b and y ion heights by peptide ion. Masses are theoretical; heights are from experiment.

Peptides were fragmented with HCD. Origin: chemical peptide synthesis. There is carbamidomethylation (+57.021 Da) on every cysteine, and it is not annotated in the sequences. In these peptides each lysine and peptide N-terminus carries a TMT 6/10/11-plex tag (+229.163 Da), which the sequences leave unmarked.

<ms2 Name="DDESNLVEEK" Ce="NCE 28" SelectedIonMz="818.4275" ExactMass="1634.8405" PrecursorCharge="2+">
<mz_array>345.197 376.276 460.224 505.318 589.267 634.361 676.299 733.429 790.342 846.513 903.426 960.556 1002.494 1047.588 1131.537 1176.631 1260.579 1291.658</mz_array>
<intensity_array>55 94 100 86 59 87 25 59 34 30 59 29 55 46 45 64 46 29</intensity_array>
<label>"b1" "y1" "b2" "y2" "b3" "y3" "b4" "y4" "b5" "y5" "b6" "y6" "b7" "y7" "b8" "y8" "b9" "y9"</label>
</ms2>

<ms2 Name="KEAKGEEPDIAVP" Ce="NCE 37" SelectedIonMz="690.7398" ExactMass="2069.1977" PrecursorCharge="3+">
<mz_array>116.071 215.139 294.218 358.739 572.886 587.428 665.919 730.440 778.966 836.480 893.022 928.540 978.074</mz_array>
<intensity_array>44 7 2 2 4 2 11 24 2 100 33 36 2</intensity_array>
<label>"y1" "y2" "b1 2+" "b2 2+" "b4 2+" "b1" "b6 2+" "b7 2+" "b8 2+" "b9 2+" "b10 2+" "b11 2+" "b12 2+"</label>
</ms2>

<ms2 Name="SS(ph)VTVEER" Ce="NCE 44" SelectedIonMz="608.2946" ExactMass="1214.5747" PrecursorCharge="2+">
<mz_array>175.119 304.162 317.202 433.204 484.201 532.273 633.320 732.389 783.385 912.428</mz_array>
<intensity_array>100 97 21 8 3 6 9 7 1 1</intensity_array>
<label>"y1" "y2" "b1" "y3" "b2" "y4" "y5" "y6" "b5" "b6"</label>
</ms2>

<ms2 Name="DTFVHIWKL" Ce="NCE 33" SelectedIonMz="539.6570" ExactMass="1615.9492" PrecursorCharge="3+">
<mz_array>345.197 394.765 415.224 446.245 463.295 471.766 489.360 564.806 593.313 675.439 692.382 788.523 829.441 925.582</mz_array>
<intensity_array>2 1 100 3 11 18 26 3 18 71 62 23 9 2</intensity_array>
<label>"b1" "y4 2+" "b5 2+" "b2" "y5 2+" "b6 2+" "y2" "b7 2+" "b3" "y3" "b4" "y4" "b5" "y5"</label>
</ms2>

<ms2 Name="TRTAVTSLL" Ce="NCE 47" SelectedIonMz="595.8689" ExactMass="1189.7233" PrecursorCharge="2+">
<mz_array>132.102 245.186 330.206 331.218 379.740 430.264 430.764 433.266 473.780 487.319 530.322 588.367 659.404 704.419 758.472 859.520 860.520 946.552</mz_array>
<intensity_array>77 58 88 46 50 100 27 8 69 35 12 19 69 4 38 31 15 35</intensity_array>
<label>"y1" "y2" "b4 2+" "b1" "b5 2+" "b6 2+" "y8 2+" "y4" "b7 2+" "b2" "b8 2+" "b3" "b4" "y7" "b5" "b6" "y8" "b7"</label>
</ms2>

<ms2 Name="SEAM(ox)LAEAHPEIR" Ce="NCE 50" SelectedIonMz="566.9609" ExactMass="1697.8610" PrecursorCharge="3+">
<mz_array>175.119 257.653 288.203 317.202 326.182 417.246 446.245 514.298 517.282 518.283 651.357 664.317 722.394 777.401 848.439 851.437 922.474</mz_array>
<intensity_array>32 1 44 13 1 5 67 39 100 17 5 24 5 3 1 3 2</intensity_array>
<label>"y1" "y4 2+" "y2" "b1" "y5 2+" "y3" "b2" "y4" "b3" "y9 2+" "y5" "b4" "y6" "b5" "b6" "y7" "y8"</label>
</ms2>

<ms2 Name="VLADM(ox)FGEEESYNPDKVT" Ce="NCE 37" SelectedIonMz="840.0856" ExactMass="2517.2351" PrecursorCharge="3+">
<mz_array>219.134 329.239 394.739 442.323 451.761 513.360 576.392 628.387 691.419 775.422 788.472 902.514 922.491 979.512 1065.578 1108.555 1152.610 1237.597 1281.652 1366.640 1453.672</mz_array>
<intensity_array>2 17 16 23 1 16 38 65 10 69 100 27 32 16 8 18 8 5 3 4 2</intensity_array>
<label>"y2" "b1" "y5 2+" "b2" "y6 2+" "b3" "y3" "b4" "y4" "b5" "y5" "y6" "b6" "b7" "y7" "b8" "y8" "b9" "y9" "b10" "b11"</label>
</ms2>

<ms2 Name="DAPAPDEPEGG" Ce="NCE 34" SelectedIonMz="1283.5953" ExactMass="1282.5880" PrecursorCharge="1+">
<mz_array>262.103 345.197 359.156 416.234 488.199 513.287 584.324 700.278 771.316 796.404 868.368 925.446 939.405 1022.499 1151.542 1208.563</mz_array>
<intensity_array>4 60 36 79 4 43 100 33 3 95 16 54 6 3 8 2</intensity_array>
<label>"y3" "b1" "y4" "b2" "y5" "b3" "b4" "y7" "y8" "b6" "y9" "b7" "y10" "b8" "b9" "b10"</label>
</ms2>